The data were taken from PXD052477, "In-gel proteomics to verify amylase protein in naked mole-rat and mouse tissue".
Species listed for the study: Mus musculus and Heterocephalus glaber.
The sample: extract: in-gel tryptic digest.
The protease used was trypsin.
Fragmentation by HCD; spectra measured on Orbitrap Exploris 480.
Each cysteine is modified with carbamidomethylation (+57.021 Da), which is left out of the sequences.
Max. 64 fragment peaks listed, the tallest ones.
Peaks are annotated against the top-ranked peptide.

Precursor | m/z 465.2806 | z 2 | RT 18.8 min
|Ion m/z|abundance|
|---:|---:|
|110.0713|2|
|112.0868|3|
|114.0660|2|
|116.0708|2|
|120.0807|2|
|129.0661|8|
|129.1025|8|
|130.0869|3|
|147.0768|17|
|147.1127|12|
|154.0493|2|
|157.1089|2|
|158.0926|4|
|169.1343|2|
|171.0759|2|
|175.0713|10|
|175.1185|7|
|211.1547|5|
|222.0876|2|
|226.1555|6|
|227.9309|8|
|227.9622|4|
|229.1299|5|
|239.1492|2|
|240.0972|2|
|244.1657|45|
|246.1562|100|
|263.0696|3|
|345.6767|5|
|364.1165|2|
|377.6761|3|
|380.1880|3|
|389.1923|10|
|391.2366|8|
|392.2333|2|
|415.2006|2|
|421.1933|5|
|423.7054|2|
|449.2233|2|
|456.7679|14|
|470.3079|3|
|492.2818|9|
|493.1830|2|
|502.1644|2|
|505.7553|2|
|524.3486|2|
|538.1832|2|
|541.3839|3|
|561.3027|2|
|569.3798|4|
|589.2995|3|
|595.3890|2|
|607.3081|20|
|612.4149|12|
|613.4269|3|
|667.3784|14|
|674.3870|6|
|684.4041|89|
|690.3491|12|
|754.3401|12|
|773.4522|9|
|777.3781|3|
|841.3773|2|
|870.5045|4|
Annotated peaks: imm R-NH3 = 112.0868 | y1-H2O = 157.1089 | y1-NH3 = 158.0926 | y1 = 175.1185 | y2-NH3 = 229.1299 | b2-NH3 = 239.1492 | y2 = 246.1562 | precursor-NH3++ = 456.7679 | b4 = 470.3079 | a5 = 541.3839 | y5 = 561.3027 | b5 = 569.3798 | b6-NH3 = 667.3784 | y6 = 674.3870 | b6 = 684.4041 | y7 = 773.4522
Assignment: RVLTVDAR
Probability: 99%
Next best: none close
Chemical formula: C39H72N14O12
Theoretical neutral mass: 928.5454 Da
Mass error: +1.3 ppm
Share of listed intensity explained: 49%
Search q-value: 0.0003
Neutral mass: 928.547 Da